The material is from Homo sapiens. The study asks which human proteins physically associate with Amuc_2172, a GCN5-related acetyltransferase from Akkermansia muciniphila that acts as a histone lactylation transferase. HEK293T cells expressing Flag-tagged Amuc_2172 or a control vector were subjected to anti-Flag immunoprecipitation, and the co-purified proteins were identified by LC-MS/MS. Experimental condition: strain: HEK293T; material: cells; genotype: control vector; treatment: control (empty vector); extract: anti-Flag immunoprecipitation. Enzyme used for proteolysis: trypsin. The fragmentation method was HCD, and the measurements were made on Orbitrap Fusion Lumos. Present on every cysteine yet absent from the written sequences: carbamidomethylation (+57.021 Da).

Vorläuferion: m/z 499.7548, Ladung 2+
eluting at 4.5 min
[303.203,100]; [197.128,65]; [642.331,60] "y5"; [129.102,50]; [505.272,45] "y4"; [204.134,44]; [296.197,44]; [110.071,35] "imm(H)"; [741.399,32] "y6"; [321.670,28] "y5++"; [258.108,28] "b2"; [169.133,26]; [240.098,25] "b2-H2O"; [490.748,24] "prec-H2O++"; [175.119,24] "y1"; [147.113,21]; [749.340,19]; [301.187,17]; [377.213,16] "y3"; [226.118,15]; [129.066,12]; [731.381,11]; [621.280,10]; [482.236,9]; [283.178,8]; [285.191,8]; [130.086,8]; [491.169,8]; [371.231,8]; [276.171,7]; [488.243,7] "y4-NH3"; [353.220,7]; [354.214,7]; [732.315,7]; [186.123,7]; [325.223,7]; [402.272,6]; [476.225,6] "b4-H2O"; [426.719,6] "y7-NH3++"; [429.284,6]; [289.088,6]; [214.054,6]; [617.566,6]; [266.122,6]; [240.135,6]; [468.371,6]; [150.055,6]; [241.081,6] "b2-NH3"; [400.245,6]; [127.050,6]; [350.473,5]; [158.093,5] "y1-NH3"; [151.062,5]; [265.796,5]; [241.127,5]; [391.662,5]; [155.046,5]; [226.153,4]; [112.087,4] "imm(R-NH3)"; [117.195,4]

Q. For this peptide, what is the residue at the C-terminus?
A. Arginine (R)

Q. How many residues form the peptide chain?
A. The peptide is 8 residues long.

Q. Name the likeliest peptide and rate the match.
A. EQVHQTTR, 99%

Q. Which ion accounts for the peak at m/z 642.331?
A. m/z 642.331: y5, the last 5 residues (HQTTR), charge 1+.

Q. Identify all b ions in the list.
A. b2.